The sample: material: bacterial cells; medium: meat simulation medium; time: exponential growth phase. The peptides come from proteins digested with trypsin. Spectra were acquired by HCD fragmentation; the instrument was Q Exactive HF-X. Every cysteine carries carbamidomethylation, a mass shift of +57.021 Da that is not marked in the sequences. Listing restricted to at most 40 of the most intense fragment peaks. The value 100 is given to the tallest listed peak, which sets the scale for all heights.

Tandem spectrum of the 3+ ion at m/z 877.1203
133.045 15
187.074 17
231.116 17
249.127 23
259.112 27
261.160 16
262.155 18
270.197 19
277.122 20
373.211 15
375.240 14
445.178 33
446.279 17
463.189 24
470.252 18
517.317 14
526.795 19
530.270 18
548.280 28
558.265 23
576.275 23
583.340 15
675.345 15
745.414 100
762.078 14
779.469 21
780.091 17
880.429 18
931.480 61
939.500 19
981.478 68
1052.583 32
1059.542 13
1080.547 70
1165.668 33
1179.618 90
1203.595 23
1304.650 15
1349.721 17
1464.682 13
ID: RLPANQVCILCTGSQGEPMAALSR
Conf.: almost certain, 99%
Molecular formula: C108H185N35O35S3; Precursor error: +17.3 ppm; Share of listed intensity explained: 49%; Bonds covered: 14 of 23; Organism: Brochothrix thermosphacta
Ions assigned:
m/z 262.155: y2
m/z 375.240: y3
m/z 446.279: y4
m/z 517.317: y5
m/z 745.414: y7
m/z 373.211: y7++
m/z 931.480: y9
m/z 1059.542: y10
m/z 530.270: y10++
m/z 1203.595: y12
m/z 1304.650: y13
m/z 1464.682: y14
m/z 270.197: b2
m/z 779.469: b7
m/z 939.500: b8
m/z 470.252: b8++
m/z 1052.583: b9
m/z 526.795: b9++
m/z 1165.668: b10
m/z 583.340: b10++
m/z 187.074: internal-GE
m/z 133.045: imm C(cam)
Likely interfering peptide: EFEGIVVTNDYNLNK [z=2] - y2 261.160, b2 277.122, b4 463.189, b5 576.275, b6 675.345, y7 880.429, y8 981.478, y9 1080.547, y10 1179.618, y12 1349.721